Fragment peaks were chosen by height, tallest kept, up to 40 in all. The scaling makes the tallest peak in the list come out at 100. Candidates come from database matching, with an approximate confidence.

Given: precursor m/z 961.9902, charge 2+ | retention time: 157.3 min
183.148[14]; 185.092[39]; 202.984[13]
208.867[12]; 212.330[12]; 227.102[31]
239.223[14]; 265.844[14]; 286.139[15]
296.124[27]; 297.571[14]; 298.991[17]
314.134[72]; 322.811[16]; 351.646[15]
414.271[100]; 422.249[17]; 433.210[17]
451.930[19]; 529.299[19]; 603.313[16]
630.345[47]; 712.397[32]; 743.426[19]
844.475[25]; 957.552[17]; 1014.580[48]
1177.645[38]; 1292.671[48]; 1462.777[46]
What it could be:
1. SPEFGLDYGLTITDGPLK 99%
PTMs: none
Chemical formula: C88H135N19O29
Source protein: Thiol peroxidase (tpx, Q8KED5)
Assigned peaks: 185.092 is b2; 227.102 is int. PE; 286.139 is a3; 296.124 is b3-H2O; 314.134 is b3; 414.271 is y4; 433.210 is int. FGLD; 529.299 is y5; 630.345 is y6; 743.426 is y7; 844.475 is y8; 957.552 is y9; 1014.580 is y10; 1177.645 is y11; 1292.671 is y12; 1462.777 is y14

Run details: Species of origin: Chlorobaculum tepidum TLS. Experimental condition: material: whole cell lysate; time: 40 hours post incubation. Cleaved with trypsin. Ion dissociation was performed by HCD.